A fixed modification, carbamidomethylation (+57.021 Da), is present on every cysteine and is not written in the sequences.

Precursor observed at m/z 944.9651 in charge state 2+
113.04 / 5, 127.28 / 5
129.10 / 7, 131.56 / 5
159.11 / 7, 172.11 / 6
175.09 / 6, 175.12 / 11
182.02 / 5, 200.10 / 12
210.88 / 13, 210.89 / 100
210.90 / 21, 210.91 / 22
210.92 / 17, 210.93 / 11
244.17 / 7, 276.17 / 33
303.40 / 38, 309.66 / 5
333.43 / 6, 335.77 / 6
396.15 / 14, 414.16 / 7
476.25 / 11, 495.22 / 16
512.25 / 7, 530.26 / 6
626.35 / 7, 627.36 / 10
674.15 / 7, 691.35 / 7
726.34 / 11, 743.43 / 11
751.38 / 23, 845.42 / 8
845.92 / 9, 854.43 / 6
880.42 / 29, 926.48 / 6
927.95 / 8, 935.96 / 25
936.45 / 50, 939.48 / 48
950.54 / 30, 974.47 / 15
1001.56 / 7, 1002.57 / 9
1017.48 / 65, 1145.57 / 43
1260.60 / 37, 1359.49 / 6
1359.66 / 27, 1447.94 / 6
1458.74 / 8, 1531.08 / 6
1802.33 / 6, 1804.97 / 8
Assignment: QASGSVVDKHEFQAETR
Confidence: very strong
Other contenders: none
Molecular formula: C79H125N25O29; Intensity explained: 45%; Backbone bonds with an ion: 11 of 16; From protein: Heat shock protein 75 kDa, mitochondrial (Trap1, A1Z6L9); Location: 57-73; Order taken from the database: Q1-A2, S3-S5, F12-Q13, A14-E15
Peaks accounted for:
113.04 / 5 <?>, 127.28 / 5 <?>
129.10 / 7 <?>, 131.56 / 5 <?>
159.11 / 7 <?>, 172.11 / 6 <a2>
175.09 / 6 <?>, 175.12 / 11 <y1>
182.02 / 5 <?>, 200.10 / 12 <b2>
210.88 / 13 <?>, 210.89 / 100 <?>
210.90 / 21 <?>, 210.91 / 22 <?>
210.92 / 17 <?>, 210.93 / 11 <?>
244.17 / 7 <?>, 276.17 / 33 <y2>
303.40 / 38 <?>, 309.66 / 5 <?>
333.43 / 6 <?>, 335.77 / 6 <?>
396.15 / 14 <?>, 414.16 / 7 <b5-NH3>
476.25 / 11 <y4>, 495.22 / 16 <?>
512.25 / 7 <b6-H2O>, 530.26 / 6 <b6>
626.35 / 7 <?>, 627.36 / 10 <?>
674.15 / 7 <?>, 691.35 / 7 <?>
726.34 / 11 <b8-H2O>, 743.43 / 11 <?>
751.38 / 23 <y6>, 845.42 / 8 <y15²⁺>
845.92 / 9 <y15²⁺+i>, 854.43 / 6 <?>
880.42 / 29 <y7>, 926.48 / 6 <?>
927.95 / 8 <?>, 935.96 / 25 <p-H2O²⁺>
936.45 / 50 <p-NH3²⁺>, 939.48 / 48 <?>
950.54 / 30 <?>, 974.47 / 15 <?>
1001.56 / 7 <?>, 1002.57 / 9 <?>
1017.48 / 65 <y8>, 1145.57 / 43 <y9>
1260.60 / 37 <y10>, 1359.49 / 6 <?>
1359.66 / 27 <y11>, 1447.94 / 6 <?>
1458.74 / 8 <y12>, 1531.08 / 6 <?>
1802.33 / 6 <?>, 1804.97 / 8 <?>

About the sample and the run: The sample under study is from Drosophila melanogaster. The protease here was trypsin. Ion dissociation was performed by HCD.